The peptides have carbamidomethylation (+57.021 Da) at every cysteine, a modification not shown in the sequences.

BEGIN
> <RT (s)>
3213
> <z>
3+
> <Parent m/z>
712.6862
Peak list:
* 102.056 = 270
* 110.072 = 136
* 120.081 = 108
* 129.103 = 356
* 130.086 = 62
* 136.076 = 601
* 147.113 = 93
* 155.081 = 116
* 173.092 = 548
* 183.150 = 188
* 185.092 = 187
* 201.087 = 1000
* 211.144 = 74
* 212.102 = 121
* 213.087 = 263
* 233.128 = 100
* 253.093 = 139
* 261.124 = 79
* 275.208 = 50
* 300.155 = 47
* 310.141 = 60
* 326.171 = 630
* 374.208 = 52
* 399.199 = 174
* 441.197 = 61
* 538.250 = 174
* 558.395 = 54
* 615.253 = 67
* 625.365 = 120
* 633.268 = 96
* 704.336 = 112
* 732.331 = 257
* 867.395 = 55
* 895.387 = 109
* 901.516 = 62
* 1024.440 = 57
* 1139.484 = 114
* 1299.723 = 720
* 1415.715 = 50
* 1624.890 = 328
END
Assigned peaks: 147.113 y1 +K; 399.199 y3 +HD; 625.365 y5 +LI; 901.516 y7 +YI; 633.268 b5; 732.331 b6 +V; 895.387 b7 +Y; 1024.440 b8 +E; 129.103 y1-18; 130.086 y1-17; 615.253 b5-18; 704.336 a6; 374.208 internal-PYI; 102.056 imm E; 110.072 imm H; 136.076 imm Y
First choice: DRMETVYENPYILIHDK, confident, 99%
Formula: C95H146N24O30S
Calculated mass: 2135.0357 Da
Mass error: +0.5 ppm
Precursor neutral mass: 2135.037 Da
Likely co-fragmented peptide: AEVPDPLDPNSTENVGLLKK/3 at m/z 712.71, with 201.087 b2; 275.208 y2; 300.155 b3; 558.395 y5; 1299.723 y12; 1624.890 y15

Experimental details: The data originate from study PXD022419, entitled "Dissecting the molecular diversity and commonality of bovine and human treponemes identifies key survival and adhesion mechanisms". Sample conditions: material: cell pellet. Cleavage enzyme: trypsin. The experiment used Q Exactive as its mass spectrometer.